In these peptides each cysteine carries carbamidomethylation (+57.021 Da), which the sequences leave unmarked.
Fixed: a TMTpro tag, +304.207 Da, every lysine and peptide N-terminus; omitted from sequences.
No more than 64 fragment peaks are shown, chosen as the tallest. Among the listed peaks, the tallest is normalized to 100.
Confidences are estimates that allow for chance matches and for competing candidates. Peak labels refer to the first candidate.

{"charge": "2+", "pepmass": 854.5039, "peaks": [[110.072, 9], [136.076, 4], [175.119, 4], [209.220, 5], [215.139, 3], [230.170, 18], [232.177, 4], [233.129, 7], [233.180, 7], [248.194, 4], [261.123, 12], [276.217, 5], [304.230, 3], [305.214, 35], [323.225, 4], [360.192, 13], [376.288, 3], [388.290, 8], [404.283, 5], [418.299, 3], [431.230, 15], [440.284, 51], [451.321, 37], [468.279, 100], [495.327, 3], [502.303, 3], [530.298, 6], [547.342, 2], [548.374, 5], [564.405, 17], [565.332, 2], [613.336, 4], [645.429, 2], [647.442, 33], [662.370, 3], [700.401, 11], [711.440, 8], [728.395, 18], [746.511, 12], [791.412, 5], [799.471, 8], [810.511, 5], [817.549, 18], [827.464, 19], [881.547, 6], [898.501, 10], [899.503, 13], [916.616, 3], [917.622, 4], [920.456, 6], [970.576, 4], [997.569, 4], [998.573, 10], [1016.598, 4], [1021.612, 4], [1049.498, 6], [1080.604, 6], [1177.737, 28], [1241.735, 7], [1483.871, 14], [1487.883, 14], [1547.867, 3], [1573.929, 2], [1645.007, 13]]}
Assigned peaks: 451.321 [y1], 564.405 [y2], 711.440 [y3], 810.511 [y4], 881.547 [y5], 468.279 [b1], 565.332 [b2], 728.395 [b3], 827.464 [b4], 898.501 [b5], 997.569 [b6], 647.442 [y3-CH4SO], 746.511 [y4-CH4SO], 817.549 [y5-CH4SO], 916.616 [y6-CH4SO], 1080.604 [b7-CH4SO], 440.284 [a1], 700.401 [a3], 799.471 [a4], 233.129 [internal PY-CO], 261.123 [internal PY], 360.192 [internal PYV], 431.230 [internal PYVA], 530.298 [internal PYVAV], 136.076 [imm(Y)], 305.214 [cleaved tag]
First choice: YPYVAVM[Oxidation]LK
Probability correct: 99%
Modifications: oxidation on M7
Precursor mass error: +0.4 ppm
Matched intensity: 65%
Bonds covered: 8 of 8
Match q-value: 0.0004
Observed mass: 1706.993 Da

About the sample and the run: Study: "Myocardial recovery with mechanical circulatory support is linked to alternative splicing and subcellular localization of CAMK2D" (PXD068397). The material is from Homo sapiens. Cleaved with trypsin. Data acquired on Q Exactive HF-X. Fragments with a clear isotope pattern were recalculated as singly charged ions.